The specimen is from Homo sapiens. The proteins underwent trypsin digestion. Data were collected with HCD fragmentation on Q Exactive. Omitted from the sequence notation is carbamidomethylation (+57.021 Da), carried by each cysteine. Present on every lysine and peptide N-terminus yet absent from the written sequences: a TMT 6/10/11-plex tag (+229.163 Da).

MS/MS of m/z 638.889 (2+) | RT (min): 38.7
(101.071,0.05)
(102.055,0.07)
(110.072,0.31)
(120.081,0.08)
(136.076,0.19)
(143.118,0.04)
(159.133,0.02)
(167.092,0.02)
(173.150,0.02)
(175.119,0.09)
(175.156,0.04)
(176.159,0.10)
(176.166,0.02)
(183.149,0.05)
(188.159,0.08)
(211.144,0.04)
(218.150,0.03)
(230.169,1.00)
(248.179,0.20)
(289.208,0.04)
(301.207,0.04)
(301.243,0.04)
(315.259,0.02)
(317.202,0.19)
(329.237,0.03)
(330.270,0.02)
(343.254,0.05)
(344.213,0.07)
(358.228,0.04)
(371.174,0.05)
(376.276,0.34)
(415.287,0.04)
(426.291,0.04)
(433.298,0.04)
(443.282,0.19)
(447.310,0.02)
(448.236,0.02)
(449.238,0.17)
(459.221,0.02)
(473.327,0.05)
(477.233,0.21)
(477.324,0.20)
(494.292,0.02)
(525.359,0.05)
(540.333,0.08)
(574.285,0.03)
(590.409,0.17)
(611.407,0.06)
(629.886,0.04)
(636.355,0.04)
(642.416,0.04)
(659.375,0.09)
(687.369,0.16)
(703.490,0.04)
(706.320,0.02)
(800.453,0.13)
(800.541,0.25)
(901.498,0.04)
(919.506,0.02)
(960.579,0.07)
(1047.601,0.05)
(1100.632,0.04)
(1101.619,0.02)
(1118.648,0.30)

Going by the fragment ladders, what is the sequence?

The neutral mass of the precursor (m/z 638.889, 2+) is 1275.763 Da.

y ladder, starting at 19.018 for water plus a proton, read from the C-terminus:
y1 376.276: +357.258 = K(+229.16)
y2 477.324: +101.048 = T
y3 590.409: +113.085 = L/I
y4 703.490: +113.081 = L/I
y5 800.541: +97.051 = P
y6 960.579: +160.038 = C(+57.02)
Remaining mass between the last y ion and MH+: 316.19 = S with the terminal +229.16

b series, read from the N-terminus, beginning at a proton (1.007):
b1 317.202: +316.195 = S with the terminal +229.16
b2 477.233: +160.031 = C(+57.02)
b3 574.285: +97.052 = P
b4 687.369: +113.084 = L/I
b5 800.453: +113.084 = L/I
b6 901.498: +101.045 = T
(MH+ - H2O) less the final b ion: 357.26 = K(+229.16)

The matched peptide reads SCPLLTK and has a calculated mass of 1275.763 Da. Telling L from I takes more than these masses.

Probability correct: 99%
Peak labels:
230.169,cleaved tag
376.276,y(1)
800.541,y(5)
477.233,b(2)
477.324,y(2)
317.202,b(1)
449.238,a(2)
590.409,y(3)
687.369,b(4)
800.453,b(5)
659.375,a(4)
960.579,y(6)
371.174,CPL internal
901.498,b(6)
629.886,parent-H2O 2+
289.208,a(1)
703.490,y(4)
574.285,b(3)
459.221,b(2)-H2O